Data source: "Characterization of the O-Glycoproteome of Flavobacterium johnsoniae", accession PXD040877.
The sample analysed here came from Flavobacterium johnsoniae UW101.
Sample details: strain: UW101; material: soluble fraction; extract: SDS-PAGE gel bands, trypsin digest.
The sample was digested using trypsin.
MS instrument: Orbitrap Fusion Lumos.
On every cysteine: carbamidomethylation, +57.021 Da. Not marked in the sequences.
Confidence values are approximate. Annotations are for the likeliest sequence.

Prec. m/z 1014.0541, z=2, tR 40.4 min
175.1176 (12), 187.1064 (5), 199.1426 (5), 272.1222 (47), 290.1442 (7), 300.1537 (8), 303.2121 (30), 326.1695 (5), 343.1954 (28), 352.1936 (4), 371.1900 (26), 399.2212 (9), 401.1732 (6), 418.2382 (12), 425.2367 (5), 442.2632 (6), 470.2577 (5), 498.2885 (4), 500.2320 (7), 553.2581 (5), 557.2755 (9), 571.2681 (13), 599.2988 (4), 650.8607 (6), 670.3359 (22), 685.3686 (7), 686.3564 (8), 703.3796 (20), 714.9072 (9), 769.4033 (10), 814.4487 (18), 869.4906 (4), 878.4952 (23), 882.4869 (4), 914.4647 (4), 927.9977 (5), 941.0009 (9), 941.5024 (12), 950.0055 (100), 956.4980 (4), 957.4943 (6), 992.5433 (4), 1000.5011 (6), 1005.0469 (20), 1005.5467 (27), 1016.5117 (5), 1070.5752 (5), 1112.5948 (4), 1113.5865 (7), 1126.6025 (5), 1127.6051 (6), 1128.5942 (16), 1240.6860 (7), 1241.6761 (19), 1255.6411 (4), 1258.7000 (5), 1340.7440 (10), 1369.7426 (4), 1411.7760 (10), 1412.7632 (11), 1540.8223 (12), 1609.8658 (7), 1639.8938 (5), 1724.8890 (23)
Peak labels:
303.2121,y2 +RK
418.2382,y3 +D
703.3796,y5 +RE
1258.7000,y10
714.9072,y12^2 +AV
878.4952,y15^2 +VVE
272.1222,b3 +VGD
371.1900,b4 +V
470.2577,b5 +V
599.2988,b6 +E
670.3359,b7 +A
769.4033,b8 +V
882.4869,b9 +I
1609.8658,b15
1724.8890,b16 +D
941.0009,b17^2 +R
685.3686,y5-H2O
686.3564,y5-NH3
914.4647,y7-NH3
1127.6051,y9-H2O
1128.5942,y9-NH3
1240.6860,y10-H2O
1241.6761,y10-NH3
1340.7440,y11-NH3
1411.7760,y12-NH3
1540.8223,y13-NH3
1639.8938,y14-NH3
869.4906,y15-H2O^2
343.1954,a4
442.2632,a5
1005.0469,precursor-H2O^2
1005.5467,precursor-NH3^2
199.1426,VV internal
300.1537,VEA internal
399.2212,VVEA internal
401.1732,DRE internal
557.2755,REDR internal
941.5024,b17^2 isotope
Leading candidate: VGDVVEAVILTLDREDRK [99%]
Modifications: none | Chemical formula: C87H151N25O30 | Calculated monoisotopic mass: 2026.1059 Da | Mass error: -6.0 ppm | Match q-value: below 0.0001 | Residues whose order the peaks leave open: V1-D3, L10-D13, R14-E15